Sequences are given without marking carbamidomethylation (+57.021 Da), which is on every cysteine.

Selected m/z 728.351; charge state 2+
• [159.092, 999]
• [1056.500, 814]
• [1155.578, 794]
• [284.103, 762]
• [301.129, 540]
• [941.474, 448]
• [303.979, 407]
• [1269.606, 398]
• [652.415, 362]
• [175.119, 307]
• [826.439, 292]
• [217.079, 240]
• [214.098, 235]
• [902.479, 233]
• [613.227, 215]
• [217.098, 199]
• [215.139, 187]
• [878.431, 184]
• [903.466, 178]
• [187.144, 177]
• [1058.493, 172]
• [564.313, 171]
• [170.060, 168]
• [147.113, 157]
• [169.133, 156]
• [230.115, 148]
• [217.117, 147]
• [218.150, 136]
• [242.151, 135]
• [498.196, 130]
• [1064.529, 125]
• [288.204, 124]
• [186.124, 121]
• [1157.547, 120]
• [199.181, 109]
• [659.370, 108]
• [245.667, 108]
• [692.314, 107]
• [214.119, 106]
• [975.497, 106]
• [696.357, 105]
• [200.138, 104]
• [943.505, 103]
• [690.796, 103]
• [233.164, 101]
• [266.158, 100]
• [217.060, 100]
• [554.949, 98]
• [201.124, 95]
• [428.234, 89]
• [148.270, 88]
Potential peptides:
- WNVDDVYEFIR, very strong
Mods: none
Chemical formula: C68H94N16O20
Calculated monoisotopic mass: 1454.6830 Da
Share of listed intensity explained: 53%
Source protein: Polyhomeotic homolog 2 (PHC2, E1BFG7)
Residues: 813-823
Taxon: Bos taurus
Observed mass: 1454.687 Da
Residues whose order the peaks leave open: V6-Y7, E8-F9
Marked peaks: 175.119 (y1), 288.204 (y2), 564.313 (y4), 826.439 (y6), 941.474 (y7), 1056.500 (y8), 1155.578 (y9), 1269.606 (y10), 301.129 (b2), 284.103 (b2-NH3), 498.196 (b4-NH3), 613.227 (b5-NH3), 186.124 (internal NV-CO), 214.119 (internal NV), 159.092 (imm W)

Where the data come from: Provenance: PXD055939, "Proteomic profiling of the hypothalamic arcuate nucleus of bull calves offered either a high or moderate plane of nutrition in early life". The specimen is from Bos taurus. Sample details: material: hypothalamic arcuate nucleus. Protease used: trypsin. Measured on Q Exactive HF (HCD).